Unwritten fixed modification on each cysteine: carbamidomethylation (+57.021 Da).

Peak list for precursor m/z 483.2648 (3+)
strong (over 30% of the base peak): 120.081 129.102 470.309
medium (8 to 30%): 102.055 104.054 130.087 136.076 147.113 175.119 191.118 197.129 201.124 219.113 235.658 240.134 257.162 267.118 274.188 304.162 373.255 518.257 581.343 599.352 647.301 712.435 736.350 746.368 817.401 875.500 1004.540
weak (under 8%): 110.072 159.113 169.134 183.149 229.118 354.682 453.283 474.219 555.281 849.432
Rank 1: VSEKEYIEPVVR
How sure: very high
Modified residues: none
Molecular formula: C65H106N16O21
Theoretical neutral mass: 1446.7718 Da
Matched intensity: 54%
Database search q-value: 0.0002
Protein match: L-lactate oxidase (CD630_23870, Q181X1)
Protein positions: 99-110
Neutral mass: 1446.773 Da
Order not shown by the fragments: V1-K4
Matched peaks: [(175.119, "y1+"), (274.188, "y2+"), (373.255, "y3+"), (470.309, "y4+"), (235.658, "y4++"), (599.352, "y5+"), (712.435, "y6+"), (875.500, "y7+"), (1004.540, "y8+"), (736.350, "b6+"), (849.432, "b7+"), (257.162, "y2-NH3+"), (453.283, "y4-NH3+"), (581.343, "y5-H2O+"), (555.281, "b5-H2O+"), (159.113, "a2+"), (169.134, "PV-CO internal"), (197.129, "PV internal"), (474.219, "SEKE internal"), (102.055, "imm. E"), (136.076, "imm. Y")]

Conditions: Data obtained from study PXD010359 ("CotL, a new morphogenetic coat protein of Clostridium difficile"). Source organism: Clostridioides difficile 630. Conditions of this sample: strain: 630; material: spores; extract: total spore proteins, urea 8 M. The enzyme used for digestion was trypsin. MS2 spectra: HCD, acquired on Q Exactive HF.